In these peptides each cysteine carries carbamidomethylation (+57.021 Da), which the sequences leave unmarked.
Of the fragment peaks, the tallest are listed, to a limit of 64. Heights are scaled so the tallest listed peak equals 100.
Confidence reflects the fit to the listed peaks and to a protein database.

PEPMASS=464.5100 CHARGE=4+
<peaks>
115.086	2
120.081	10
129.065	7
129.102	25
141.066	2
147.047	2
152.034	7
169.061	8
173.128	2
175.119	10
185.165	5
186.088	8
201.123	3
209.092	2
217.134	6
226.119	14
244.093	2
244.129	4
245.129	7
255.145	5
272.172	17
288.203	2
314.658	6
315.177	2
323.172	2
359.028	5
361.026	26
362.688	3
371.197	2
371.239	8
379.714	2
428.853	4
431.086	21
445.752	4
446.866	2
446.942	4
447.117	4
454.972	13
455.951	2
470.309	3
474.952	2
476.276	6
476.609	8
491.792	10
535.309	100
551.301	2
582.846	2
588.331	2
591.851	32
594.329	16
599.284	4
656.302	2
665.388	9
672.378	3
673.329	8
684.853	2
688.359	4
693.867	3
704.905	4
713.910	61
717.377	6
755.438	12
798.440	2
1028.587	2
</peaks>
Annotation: y1 +R = 175.12, y2 +P = 272.17, y3 +V = 371.24, y4 +V = 470.31, y7 +PST = 755.44, y9++ +AR = 491.79, y10++ +S = 535.31, y11++ +L = 591.85, y12++ +F = 665.39, y13++ +P = 713.91, y13+++ = 476.28, b2 +GQ = 186.09, b6 = 673.33, y2-NH3 = 255.15, y11-H2O++ = 582.85, y13-H2O++ = 704.91, b2-NH3 = 169.06, b6-NH3 = 656.30, b13-NH3++ = 684.85, internal-LS-CO = 173.13, internal-LS = 201.12, internal-PF-CO = 217.13, internal-QD = 244.09, internal-DK = 244.13, internal-PF = 245.13, internal-SAR = 315.18, internal-PFLSAR = 672.38, immonium F = 120.08, y13+++ 13C = 476.61
Putative IDs:
- GQDKPFLSARPSTVVPR (confidence 99%)
Mods: none; Molecular formula: C82H135N25O24; Monoisotopic mass: 1854.0112 Da; Precursor mass error: -0.2 ppm; Observed mass: 1854.011 Da

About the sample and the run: In terms of species, the sample is from Homo sapiens. The fragmentation method was HCD.